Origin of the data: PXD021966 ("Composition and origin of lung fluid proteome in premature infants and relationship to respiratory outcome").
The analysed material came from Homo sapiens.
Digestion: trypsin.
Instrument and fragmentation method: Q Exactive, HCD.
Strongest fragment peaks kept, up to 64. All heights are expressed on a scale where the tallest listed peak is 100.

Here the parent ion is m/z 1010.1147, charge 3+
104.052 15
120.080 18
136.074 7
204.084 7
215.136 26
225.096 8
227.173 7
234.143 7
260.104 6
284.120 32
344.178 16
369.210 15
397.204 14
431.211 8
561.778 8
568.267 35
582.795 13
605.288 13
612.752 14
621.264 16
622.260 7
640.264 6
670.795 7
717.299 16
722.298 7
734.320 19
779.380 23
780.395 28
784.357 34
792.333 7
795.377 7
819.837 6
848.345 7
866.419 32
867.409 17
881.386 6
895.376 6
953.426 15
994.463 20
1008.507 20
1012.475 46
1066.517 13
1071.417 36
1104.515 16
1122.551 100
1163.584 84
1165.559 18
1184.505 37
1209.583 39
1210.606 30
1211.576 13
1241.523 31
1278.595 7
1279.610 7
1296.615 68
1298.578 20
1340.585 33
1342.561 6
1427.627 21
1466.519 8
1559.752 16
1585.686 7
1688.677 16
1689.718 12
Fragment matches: immonium M (104.05) | int. HS (225.10) | int. GVC (260.10) | b5^2 (284.12) | y3 (344.18) | y4 (431.21) | y10^2 (561.78) | y5 (568.27) | y11^2 (605.29) | b12-17^2 (612.75) | b12^2 (621.26) | b13^2 (670.80) | b14^2 (722.30) | y7 (784.36) | b16-18^2 (792.33) | y8-17 (895.38) | b10 (1071.42) | y10 (1122.55) | b11 (1184.51) | y11 (1209.58) | b12 (1241.52) | y12-18 (1278.60) | y12 (1296.62) | b13 (1340.59)
Putative IDs:
* GWDAHTTCQALGVCGTMSSPLQCIHSPDL (90%)
Elemental formula: C127H198N36O42S4
Backbone bonds with an ion: 13 of 28
Source protein: Pulmonary surfactant-associated protein B (SFTPB, P07988)
Position in protein: 353-381
Taxon: Homo sapiens
Observed mass: 3027.322 Da
Residues whose order the peaks leave open: G1-H5, T6-A10, G15-M17, P20-Q22, C23-I24, P27-L29